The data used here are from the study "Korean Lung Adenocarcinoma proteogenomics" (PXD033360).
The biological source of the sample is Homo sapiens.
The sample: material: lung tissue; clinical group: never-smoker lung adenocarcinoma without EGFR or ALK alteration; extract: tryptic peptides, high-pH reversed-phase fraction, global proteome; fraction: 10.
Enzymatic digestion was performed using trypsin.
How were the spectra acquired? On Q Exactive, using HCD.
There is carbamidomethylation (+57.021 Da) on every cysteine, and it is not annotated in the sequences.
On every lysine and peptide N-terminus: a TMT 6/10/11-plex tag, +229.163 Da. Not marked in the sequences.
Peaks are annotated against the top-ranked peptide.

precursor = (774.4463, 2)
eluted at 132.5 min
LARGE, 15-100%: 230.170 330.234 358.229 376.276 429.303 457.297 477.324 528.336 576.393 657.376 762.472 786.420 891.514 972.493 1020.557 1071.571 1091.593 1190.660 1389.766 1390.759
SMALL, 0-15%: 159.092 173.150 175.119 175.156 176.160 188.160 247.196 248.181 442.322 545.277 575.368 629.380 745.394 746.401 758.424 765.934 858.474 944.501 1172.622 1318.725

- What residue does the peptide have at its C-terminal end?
  K, lysine.

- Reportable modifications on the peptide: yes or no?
  Negative.

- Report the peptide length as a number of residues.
  9 residues in total.

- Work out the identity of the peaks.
  y1 +K at 376.276; y2 +T at 477.324; y3 +V at 576.393; y4 +W at 762.472; y5 +E at 891.514; y6 +E at 1020.557; y7 +A at 1091.593; y8 +V at 1190.660; b1 +Q at 358.229; b2 +V at 457.297; b3 +A at 528.336; b4 +E at 657.376; b5 +E at 786.420; b6 +W at 972.493; b7 +V at 1071.571; b8 +T at 1172.622; a1 at 330.234; a2 at 429.303; a4 at 629.380; a5 at 758.424; a6 at 944.501; precursor-NH3++ at 765.934; W immonium at 159.092; whole tag at 230.170

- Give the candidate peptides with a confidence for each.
  QVAEEWVTK
Estimated confidence: secure, 99%
Alternative assignments: none close

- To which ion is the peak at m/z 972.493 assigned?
  The identity of the m/z 972.493 peak is b6: the first 6 residues (QVAEEW), charge 1+.

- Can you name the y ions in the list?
  y1, y2, y3, y4, y5, y6, y7 and y8.